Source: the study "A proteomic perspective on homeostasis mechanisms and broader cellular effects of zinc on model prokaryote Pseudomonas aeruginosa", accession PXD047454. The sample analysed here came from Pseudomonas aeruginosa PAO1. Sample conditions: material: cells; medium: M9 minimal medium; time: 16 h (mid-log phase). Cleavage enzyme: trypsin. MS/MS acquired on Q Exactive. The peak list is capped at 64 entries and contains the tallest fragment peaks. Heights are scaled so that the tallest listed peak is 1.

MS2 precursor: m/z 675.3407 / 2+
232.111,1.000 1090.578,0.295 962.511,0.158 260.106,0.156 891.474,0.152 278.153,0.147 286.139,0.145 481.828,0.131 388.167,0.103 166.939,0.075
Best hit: C[Carbamidomethyl]VQAQDTSTLVK (90%)
Modified residues: carbamidomethylation on C1 | Theoretical neutral mass: 1348.6657 Da | Error: +0.9 ppm | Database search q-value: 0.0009 | From protein: Holliday junction branch migration complex subunit RuvA (ruvA, Q51425) | Position in protein: 101-112 | Taxon: Pseudomonas aeruginosa | Order not fixed by the main ion series: C1-V2, Q5-K12
Assigned peaks: 232.111 a2, 1090.578 y10, 962.511 y9, 260.106 b2, 891.474 y8, 388.167 b3